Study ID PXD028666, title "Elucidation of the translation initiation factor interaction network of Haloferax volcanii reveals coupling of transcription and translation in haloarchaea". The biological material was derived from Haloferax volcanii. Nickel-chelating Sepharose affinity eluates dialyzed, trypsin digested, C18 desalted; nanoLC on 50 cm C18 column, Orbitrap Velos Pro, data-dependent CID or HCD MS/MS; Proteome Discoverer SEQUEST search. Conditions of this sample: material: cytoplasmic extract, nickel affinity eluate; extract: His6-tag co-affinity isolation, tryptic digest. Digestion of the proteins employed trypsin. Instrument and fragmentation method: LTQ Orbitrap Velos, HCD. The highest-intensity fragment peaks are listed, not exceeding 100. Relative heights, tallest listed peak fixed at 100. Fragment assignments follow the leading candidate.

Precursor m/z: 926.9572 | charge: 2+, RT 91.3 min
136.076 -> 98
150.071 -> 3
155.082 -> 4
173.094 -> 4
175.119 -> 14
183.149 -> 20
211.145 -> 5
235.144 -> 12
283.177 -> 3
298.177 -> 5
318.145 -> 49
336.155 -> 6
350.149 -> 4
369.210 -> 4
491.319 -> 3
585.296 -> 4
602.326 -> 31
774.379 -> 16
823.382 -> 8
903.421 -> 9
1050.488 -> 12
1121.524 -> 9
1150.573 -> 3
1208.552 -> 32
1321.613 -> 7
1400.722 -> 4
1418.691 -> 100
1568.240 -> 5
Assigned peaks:
* 175.119 = y1 +R
* 602.326 = y5
* 774.379 = y7 +GD
* 903.421 = y8 +E
* 1050.488 = y9 +F
* 1121.524 = y10 +A
* 1208.552 = y11 +S
* 1418.691 = y13 +PI
* 173.094 = b2 +AT
* 336.155 = b3 +Y
* 585.296 = y5-17
* 155.082 = b2-18
* 318.145 = b3-18
* 183.149 = int(PI-28)
* 211.145 = int(PI)
* 298.177 = int(PIS)
* 136.076 = immonium Y
Proposed peptides:
- ATYVPISAFEGDNIAER (confidence 0.99)
Precursor error: -0.2 ppm
Explained intensity: 88%
Cleavages seen: 10 of 16
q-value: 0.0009
Observed mass: 1851.900 Da
Peptide ends: one end was not made by the enzyme
Residues whose order the peaks leave open: A1-T2, P5-I6, G11-D12, N13-E16